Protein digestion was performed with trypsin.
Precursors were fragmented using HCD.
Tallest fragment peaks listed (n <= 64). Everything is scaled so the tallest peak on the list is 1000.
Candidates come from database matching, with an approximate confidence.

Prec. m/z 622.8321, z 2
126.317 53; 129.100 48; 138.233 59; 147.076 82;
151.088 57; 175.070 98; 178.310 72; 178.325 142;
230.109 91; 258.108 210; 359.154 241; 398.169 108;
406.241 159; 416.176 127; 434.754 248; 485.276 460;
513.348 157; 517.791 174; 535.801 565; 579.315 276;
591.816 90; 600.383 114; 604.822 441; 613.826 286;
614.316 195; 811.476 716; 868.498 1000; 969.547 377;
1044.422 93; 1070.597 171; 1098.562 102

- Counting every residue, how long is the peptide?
  Peptide length = 12 residues.

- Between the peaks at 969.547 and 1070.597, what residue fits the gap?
  The difference is 101.050, which corresponds to threonine (T), residue mass 101.048.

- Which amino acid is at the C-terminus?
  Lysine, symbol K.

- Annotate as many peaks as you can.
  513.348 is y4, 600.383 is y5, 811.476 is y7, 406.241 is y7^2, 868.498 is y8, 434.754 is y8^2, 969.547 is y9, 485.276 is y9^2, 1070.597 is y10, 535.801 is y10^2, 579.315 is y11^2, 175.070 is b2, 1098.562 is b11, 258.108 is b3-18, 359.154 is b4-18, 416.176 is b5-18, 147.076 is a2, 613.826 is precursor-18^2, 614.316 is precursor-17^2

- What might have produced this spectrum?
  SSTTGPNSPLRK
Probability: 99%

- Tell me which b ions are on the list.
  b2 and b11.

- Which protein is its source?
  BY PROTMAP: gi|472582650|gb|EMS20328.1| glycoside hydrolase family 18 protein [Rhodosporidium toruloides NP11] gi|647399029|emb|CDR43393.1| RHTO0S08e01332g1_1 [Rhodosporidium toruloides] (FGENESH: predicted gene_5.310, A0A0K3CAX9, Rhodotorula toruloides), residues 217 to 228; number of other genes with the same peptide: 1.